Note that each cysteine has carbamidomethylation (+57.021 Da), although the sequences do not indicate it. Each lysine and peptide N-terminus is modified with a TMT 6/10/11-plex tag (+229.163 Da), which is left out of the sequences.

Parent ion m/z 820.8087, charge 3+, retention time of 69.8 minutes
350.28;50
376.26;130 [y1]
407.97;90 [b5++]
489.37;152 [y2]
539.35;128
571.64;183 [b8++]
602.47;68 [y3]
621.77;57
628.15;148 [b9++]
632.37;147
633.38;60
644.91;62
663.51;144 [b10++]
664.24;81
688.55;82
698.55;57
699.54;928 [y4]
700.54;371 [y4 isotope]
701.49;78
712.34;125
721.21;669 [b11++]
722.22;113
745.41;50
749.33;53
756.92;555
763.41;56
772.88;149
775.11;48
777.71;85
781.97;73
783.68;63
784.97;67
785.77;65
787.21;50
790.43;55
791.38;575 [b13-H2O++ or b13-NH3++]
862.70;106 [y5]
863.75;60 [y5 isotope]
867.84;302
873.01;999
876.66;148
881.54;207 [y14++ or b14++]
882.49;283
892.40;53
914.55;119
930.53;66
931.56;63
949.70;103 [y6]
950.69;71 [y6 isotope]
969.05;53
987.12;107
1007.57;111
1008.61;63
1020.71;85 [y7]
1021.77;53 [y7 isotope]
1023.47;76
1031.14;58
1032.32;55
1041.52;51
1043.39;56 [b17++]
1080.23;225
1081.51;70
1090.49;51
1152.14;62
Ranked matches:
1) ALREDVVELADASYPILK 0.99
Modified residues: only the fixed ones | Intensity explained: 44% | Bond coverage: 11 of 17 | Source protein: Uncharacterized protein (PECAL_3P16980, A0A8J2SPE7) | Species: Pelagomonas calceolata | Precursor neutral mass: 2459.404 Da | Order taken from the database: A1-D5, V6-E8

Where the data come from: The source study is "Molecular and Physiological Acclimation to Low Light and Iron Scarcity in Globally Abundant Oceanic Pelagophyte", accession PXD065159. Sample organism: Pelagomonas calceolata. Sample details: strain: CCMP1756; material: cells; medium: Aquil synthetic seawater; mixed conditions: iron replete, deplete and resupply at high and low light, day and night, plus pooled reference; fraction: 9. Protein digestion was performed with trypsin. Setup: LTQ Orbitrap Velos, CID. Fragment masses are of low resolution, good to about 0.5 m/z.